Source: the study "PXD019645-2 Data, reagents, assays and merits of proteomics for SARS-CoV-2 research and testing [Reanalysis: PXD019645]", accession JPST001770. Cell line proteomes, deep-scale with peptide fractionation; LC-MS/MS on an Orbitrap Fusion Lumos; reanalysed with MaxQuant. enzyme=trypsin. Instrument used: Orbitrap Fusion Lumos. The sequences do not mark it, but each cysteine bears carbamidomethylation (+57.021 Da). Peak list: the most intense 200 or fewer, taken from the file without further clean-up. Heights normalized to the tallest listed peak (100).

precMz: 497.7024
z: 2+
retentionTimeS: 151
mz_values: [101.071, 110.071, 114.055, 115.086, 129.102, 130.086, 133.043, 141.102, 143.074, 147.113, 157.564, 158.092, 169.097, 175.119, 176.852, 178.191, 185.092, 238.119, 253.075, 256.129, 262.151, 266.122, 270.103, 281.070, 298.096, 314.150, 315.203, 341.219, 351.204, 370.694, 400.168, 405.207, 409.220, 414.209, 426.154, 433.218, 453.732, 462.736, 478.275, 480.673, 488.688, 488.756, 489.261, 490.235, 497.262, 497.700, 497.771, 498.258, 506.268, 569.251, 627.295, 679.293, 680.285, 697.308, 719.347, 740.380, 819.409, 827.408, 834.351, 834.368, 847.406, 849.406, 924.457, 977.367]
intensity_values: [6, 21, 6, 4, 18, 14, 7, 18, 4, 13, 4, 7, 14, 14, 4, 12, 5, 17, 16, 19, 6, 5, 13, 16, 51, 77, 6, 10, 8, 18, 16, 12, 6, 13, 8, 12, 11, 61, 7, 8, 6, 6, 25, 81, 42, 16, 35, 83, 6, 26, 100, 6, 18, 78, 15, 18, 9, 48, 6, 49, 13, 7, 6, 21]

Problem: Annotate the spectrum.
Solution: 697.31 [y5] | 298.10 [b2] | 834.37 [y6] | 569.25 [y4] | 110.07 [imm. H] | 680.29 [y5-NH3] | 497.70 [precursor++] | 175.12 [y1] | 270.10 [a2] | 426.15 [b3] | 133.04 [a1] | 158.09 [y1-NH3] | 262.15 [y2] | 409.22 [y3] | 679.29 [y5-H2O] | 101.07 [imm. Q]

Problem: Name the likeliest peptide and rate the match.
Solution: CHQCFSR
How sure: confident

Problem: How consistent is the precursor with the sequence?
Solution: The m/z should be 497.7027 in theory, so the error is -0.7 ppm.